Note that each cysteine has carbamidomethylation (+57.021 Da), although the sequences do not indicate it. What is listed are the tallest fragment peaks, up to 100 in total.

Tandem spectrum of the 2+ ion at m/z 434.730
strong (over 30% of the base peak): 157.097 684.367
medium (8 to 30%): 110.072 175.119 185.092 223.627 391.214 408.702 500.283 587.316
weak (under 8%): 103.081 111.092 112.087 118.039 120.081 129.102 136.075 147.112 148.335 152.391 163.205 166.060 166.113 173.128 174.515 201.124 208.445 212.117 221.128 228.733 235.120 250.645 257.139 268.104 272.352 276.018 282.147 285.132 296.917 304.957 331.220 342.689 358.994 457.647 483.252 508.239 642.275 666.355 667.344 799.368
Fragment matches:
immonium R-NH3 112.087
a2+ 157.097
y1+ 175.119
b2+ 185.092
y4++ 250.645
b3+ 282.147
y6++ 342.689
y7++ 391.214
y4-NH3+ 483.252
y4+ 500.283
y5+ 587.316
y6-H2O+ 666.355
y6-NH3+ 667.344
y6+ 684.367
Suggested sequence: SPPSPVER
Confidence: confident, 99%
Modified residues: none | Elemental formula: C37H61N11O13 | Theoretical neutral mass: 867.4450 Da | Matched intensity: 71% | Backbone bonds with an ion: 5 of 7 | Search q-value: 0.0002 | Protein's organism: Homo sapiens | Residues whose order the peaks leave open: P5-E7

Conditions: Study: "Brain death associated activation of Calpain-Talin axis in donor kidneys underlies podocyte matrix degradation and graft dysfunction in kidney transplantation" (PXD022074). The analysed material came from Homo sapiens. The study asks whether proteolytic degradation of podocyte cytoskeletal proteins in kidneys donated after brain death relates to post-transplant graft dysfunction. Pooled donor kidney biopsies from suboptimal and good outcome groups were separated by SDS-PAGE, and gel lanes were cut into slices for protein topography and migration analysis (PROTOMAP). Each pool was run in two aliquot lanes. The sample: run type: fraction series; material: kidney cortex biopsy, pooled; fraction: gel slice 03. Protease used: trypsin. MS instrument: Q Exactive HF.